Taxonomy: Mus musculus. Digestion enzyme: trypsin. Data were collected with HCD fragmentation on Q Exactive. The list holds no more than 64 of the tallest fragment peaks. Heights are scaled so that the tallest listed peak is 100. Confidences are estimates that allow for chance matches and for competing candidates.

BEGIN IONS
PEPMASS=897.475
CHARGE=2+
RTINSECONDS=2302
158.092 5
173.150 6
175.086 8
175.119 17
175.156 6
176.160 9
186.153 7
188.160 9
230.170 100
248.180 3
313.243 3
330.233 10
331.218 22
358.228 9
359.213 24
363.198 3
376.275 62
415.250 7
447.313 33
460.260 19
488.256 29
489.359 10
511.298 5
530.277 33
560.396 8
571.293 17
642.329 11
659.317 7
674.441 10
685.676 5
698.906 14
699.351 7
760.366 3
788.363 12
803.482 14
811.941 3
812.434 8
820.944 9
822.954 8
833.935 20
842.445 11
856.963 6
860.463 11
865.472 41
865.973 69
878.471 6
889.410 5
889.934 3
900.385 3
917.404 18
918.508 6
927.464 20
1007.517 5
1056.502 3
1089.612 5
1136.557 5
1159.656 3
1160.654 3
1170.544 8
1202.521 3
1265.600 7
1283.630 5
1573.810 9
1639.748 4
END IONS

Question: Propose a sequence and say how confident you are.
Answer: [+229.1629]-EEM[+15.9949]AGLDENIAK[+229.1629], 99%

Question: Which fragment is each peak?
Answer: 376.275: y1, 447.313: y2, 560.396: y3, 674.441: y4, 803.482: y5, 918.508: y6, 1159.656: y9, 359.213: b1, 488.256: b2, 571.293: b3-CH4SO, 642.329: b4-CH4SO, 699.351: b5-CH4SO, 812.434: b6-CH4SO, 927.464: b7-CH4SO, 1056.502: b8-CH4SO, 1170.544: b9-CH4SO, 1283.630: b10-CH4SO, 331.218: a1, 460.260: a2, 865.472: prec-CH4SO^2, 230.170: cleaved tag, 865.973: prec-CH4SO^2 13C, 1160.654: y9 13C

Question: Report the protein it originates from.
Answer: Myosin-4 (Myh4, Q5SX39), residues 984 to 995 (not unique: other genes encoding it, 1).

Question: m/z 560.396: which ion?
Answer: The peak at m/z 560.396 comes from y3, that is, the last 3 residues (IAK), charge 1+.